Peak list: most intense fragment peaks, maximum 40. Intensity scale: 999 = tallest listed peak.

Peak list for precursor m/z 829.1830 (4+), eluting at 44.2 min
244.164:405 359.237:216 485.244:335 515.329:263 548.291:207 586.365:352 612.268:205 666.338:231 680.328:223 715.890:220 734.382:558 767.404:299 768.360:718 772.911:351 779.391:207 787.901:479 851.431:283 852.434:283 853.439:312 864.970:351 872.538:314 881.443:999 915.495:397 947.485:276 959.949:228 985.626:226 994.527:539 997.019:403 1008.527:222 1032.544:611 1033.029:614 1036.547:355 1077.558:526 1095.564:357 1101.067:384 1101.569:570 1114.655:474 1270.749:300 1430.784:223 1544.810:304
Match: NERPDGVLLTFGGQTALNC(cam)GVELTK(cam)AGVLAR
P(correct): 70%
Neutral mass: 3312.703 Da
Peak annotations:
mz,ion
359.237,y3
515.329,y5
548.291,b10++
586.365,y6
612.268,b5
715.890,y13++
768.360,b7
772.911,y14++
864.970,y16++
872.538,y8
881.443,b8
915.495,y17++
994.527,b9
1036.547,y20++
1077.558,b10-H2O
1095.564,b10
1101.067,y21-H2O++
1101.569,y21-NH3++
1114.655,y10
1270.749,y12
1430.784,y13
1544.810,y14

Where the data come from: This one is from Homo sapiens. The sample: strain: HepG2; material: cell lysate; genotype: stable expression of FLAG-tagged CAD; treatment: pull-down with bait FLAG-CAD; extract: anti-FLAG M2 affinity purification, on-bead tryptic digest. The proteins were cleaved with trypsin. Fragmentation by HCD; spectra measured on Q Exactive.